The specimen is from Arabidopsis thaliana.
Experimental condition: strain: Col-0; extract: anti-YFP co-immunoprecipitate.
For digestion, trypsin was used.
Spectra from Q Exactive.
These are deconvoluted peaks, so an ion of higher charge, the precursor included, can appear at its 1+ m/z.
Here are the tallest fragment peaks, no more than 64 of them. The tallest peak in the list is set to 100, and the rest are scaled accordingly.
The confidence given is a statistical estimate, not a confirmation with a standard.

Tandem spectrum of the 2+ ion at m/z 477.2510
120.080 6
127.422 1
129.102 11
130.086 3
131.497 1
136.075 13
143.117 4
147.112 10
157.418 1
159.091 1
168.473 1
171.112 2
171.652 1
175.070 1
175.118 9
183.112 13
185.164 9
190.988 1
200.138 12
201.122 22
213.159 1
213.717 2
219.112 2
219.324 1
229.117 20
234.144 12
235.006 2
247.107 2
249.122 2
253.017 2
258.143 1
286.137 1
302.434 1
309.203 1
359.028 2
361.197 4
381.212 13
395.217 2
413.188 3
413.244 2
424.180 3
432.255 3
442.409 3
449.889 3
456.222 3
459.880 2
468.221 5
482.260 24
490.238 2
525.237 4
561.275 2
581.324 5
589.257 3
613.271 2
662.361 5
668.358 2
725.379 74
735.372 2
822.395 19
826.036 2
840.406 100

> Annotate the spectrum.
[(840.406, "y8"), (725.379, "y7"), (482.260, "y4"), (201.122, "a2"), (229.117, "b2"), (822.395, "y8-H2O"), (381.212, "y3"), (234.144, "y2"), (129.102, "y1-H2O"), (147.112, "y1"), (120.080, "imm F"), (581.324, "y5"), (130.086, "y1-NH3"), (249.122, "TF internal"), (668.358, "y6"), (286.137, "b3"), (258.143, "a3")]

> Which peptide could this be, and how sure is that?
- IDGSVTFSK: high

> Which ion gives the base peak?
The peak at m/z 840.406 is the ion y8, which here means the last 8 residues (DGSVTFSK), charge 1+.

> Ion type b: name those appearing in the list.
b2 and b3.

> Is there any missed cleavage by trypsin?
No.

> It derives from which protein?
E3 ubiquitin-protein ligase UPL2 (UPL2, Q8H0T4), residues 3229 to 3237; it is shared, with other genes numbering 4.